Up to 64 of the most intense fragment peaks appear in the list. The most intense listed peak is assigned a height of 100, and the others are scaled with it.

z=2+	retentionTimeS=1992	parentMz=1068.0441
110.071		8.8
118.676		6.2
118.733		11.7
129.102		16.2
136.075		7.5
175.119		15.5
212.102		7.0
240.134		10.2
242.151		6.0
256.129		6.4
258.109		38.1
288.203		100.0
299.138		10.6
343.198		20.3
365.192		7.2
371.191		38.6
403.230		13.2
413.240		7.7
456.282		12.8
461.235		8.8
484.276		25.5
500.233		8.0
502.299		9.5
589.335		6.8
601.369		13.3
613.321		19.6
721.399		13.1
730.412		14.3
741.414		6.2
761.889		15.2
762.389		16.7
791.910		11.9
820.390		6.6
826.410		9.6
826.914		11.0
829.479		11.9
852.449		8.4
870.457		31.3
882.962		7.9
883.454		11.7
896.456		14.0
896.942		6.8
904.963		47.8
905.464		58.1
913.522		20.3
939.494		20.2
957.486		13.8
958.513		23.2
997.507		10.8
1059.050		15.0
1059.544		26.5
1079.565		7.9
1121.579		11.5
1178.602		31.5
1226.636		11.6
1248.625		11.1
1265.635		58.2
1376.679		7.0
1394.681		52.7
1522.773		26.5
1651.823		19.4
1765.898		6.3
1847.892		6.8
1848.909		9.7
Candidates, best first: {"AADLLEKESGYEVEVVDLR": "99%"}
Molecular formula: C93H151N23O34 | Calculated mass: 2134.0794 Da | Share of listed intensity explained: 70% | Bond coverage: 16 of 18 | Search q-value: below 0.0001 | Source protein: Transketolase central region (Amuc_0886, B2UQI4) | Position in protein: 217-235 | Organism: Akkermansia muciniphila
Fragment ions: 175.119 is y1 +R, 288.203 is y2 +L, 403.230 is y3 +D, 502.299 is y4 +V, 601.369 is y5 +V, 730.412 is y6 +E, 829.479 is y7 +V, 958.513 is y8 +E, 1121.579 is y9 +Y, 1178.602 is y10 +G, 1265.635 is y11 +S, 1394.681 is y12 +E, 1522.773 is y13 +K, 761.889 is y13^2, 1651.823 is y14 +E, 826.410 is y14^2, 882.962 is y15^2 +L, 939.494 is y16^2 +L, 258.109 is b3 +AAD, 371.191 is b4 +L, 484.276 is b5 +L, 613.321 is b6 +E, 741.414 is b7 +K, 870.457 is b8 +E, 957.486 is b9 +S, 1847.892 is b17, 1248.625 is y11-17, 1376.679 is y12-18, 852.449 is b8-18, 343.198 is a4, 456.282 is a5, 1059.050 is prec-18^2, 1059.544 is prec-17^2, 413.240 is int. ADLL, 136.075 is imm(Y), 762.389 is y13^2+i, 826.914 is y14^2+i, 1848.909 is b17+i

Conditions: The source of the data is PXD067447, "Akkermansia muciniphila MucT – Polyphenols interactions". The sample was taken from Akkermansia muciniphila ATCC BAA-835. Conditions of this sample: strain: MucT (ATCC BAA-835); material: cells; medium: basal medium; treatment: vehicle control; time: 21 h. The proteins were cleaved with trypsin. Instrument used: Orbitrap Exploris 480. Fragmentation used: HCD.